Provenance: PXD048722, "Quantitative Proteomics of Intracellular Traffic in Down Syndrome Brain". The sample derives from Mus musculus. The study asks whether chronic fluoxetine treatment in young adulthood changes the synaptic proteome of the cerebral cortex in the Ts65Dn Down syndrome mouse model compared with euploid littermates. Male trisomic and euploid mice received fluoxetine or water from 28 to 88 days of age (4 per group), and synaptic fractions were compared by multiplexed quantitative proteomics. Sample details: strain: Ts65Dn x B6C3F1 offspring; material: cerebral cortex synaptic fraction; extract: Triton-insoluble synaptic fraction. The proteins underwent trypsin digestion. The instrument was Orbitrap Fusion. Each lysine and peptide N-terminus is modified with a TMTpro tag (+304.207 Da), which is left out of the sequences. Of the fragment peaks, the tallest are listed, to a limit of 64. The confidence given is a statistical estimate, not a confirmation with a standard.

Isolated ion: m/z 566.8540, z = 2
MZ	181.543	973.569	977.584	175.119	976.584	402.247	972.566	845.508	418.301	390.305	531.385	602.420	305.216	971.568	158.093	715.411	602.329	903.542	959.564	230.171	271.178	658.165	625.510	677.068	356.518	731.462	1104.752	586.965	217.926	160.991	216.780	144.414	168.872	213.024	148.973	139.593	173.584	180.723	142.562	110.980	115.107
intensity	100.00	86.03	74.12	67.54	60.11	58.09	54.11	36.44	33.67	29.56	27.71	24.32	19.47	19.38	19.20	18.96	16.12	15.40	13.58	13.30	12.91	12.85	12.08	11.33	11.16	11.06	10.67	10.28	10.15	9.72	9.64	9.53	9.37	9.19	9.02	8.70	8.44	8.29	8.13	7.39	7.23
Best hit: ILAEGGIR - probable, 95%
Mods: only the fixed ones
Theoretical neutral mass: 1131.6936 Da
Precursor error: -0.2 ppm
Explained intensity: 38%
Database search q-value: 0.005
Protein: Mitochondrial uncoupling protein 4 (Slc25a27, Q9D6D0)
Residues: 179-186
Precursor neutral mass: 1131.693 Da
Order not fixed by the main ion series: none
Annotation: y1-17 at 158.093 | y1 at 175.119 | y2-17 at 271.178 | whole tag at 305.216 | a1 at 390.305 | y4 at 402.247 | b1 at 418.301 | b2 at 531.385 | y6 at 602.329 | b3 at 602.420 | y7 at 715.411 | b4 at 731.462 | b6 at 845.508